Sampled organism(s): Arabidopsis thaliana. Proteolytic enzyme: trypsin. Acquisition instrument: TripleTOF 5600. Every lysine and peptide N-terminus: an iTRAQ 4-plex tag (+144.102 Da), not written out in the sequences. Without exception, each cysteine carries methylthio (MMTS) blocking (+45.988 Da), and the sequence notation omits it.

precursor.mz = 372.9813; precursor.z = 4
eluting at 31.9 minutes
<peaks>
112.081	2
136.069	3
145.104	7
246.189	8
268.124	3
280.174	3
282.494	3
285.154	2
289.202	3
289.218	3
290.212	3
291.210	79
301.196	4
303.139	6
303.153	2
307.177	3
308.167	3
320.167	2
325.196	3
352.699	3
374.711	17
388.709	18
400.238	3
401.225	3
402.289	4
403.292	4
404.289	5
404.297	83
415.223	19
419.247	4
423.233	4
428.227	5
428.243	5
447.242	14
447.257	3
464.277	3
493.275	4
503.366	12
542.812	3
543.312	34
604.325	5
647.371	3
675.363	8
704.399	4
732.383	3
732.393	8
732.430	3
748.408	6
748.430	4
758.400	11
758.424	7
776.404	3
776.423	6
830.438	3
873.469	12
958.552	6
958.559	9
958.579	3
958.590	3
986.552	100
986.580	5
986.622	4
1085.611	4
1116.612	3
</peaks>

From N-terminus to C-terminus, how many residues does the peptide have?
It has 10 residues.

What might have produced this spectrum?
YRPNTPLVLK
Estimated probability: 0.99
Other contenders: none close

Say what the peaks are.
y1 = 291.210 | y2 = 404.297 | y3 = 503.366 | b1 = 308.167 | b2 = 464.277 | b4 = 675.363 | b5 = 776.423 | b5++ = 388.709 | b6 = 873.469 | b7 = 986.552 | b8 = 1085.611 | b8++ = 543.312 | b2-NH3 = 447.242 | b5-H2O = 758.400 | b6-H2O++ = 428.227 | a1 = 280.174 | a4 = 647.371 | a7 = 958.552

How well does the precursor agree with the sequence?
The error is -7.2 ppm relative to the theoretical m/z of 372.9840.

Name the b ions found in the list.
b1, b2, b4, b5, b6, b7 and b8.

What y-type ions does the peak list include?
y1, y2 and y3.